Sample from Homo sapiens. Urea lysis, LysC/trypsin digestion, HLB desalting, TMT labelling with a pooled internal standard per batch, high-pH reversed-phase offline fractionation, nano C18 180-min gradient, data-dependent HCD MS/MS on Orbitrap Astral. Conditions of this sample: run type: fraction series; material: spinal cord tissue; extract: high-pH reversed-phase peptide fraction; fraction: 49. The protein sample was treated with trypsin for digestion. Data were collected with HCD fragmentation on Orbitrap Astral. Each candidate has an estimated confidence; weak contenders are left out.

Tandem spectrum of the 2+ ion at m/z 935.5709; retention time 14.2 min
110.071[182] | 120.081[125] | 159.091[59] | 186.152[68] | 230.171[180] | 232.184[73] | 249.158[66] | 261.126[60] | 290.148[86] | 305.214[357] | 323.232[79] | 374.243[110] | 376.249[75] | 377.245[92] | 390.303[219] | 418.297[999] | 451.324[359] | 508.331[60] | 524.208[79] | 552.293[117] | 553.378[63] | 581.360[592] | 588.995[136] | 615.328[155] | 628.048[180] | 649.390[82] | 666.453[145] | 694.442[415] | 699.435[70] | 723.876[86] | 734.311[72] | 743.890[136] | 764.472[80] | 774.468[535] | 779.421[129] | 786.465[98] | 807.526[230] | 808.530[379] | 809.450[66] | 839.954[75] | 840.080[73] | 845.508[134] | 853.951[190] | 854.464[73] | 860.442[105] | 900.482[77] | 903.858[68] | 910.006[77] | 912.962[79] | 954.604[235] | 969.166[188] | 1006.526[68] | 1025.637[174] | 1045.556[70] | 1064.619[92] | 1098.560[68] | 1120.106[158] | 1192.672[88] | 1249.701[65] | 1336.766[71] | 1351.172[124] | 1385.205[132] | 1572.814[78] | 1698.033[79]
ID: (tmtpro)-LYILFAAPPEK(tmtpro) [almost certain, 99%]
Modified residues: a TMTpro tag on the N-terminus and a TMTpro tag on K11
Formula: C79[13C]14H146N14[15N]4O21
Calculated mass: 1869.1261 Da
Intensity explained: 48%
Cleavages seen: 8 of 10
From protein: Leucine--tRNA ligase, mitochondrial (LARS2, Q15031)
Protein positions: 664-674
Measured neutral mass: 1869.127 Da
Order taken from the database: P8-E10
Fragment annotation: b(1) = 418.297 | b(2) = 581.360 | y(4) = 774.468 | b(3) = 694.442 | y(1) = 451.324 | intact tag = 305.214 | b(5) = 954.604 | b(4) = 807.526 | a(1) = 390.303 | b(6) = 1025.637 | a(3) = 666.453 | y(5) = 845.508 | imm(F) = 120.081 | int ILF = 374.243 | int FAA = 290.148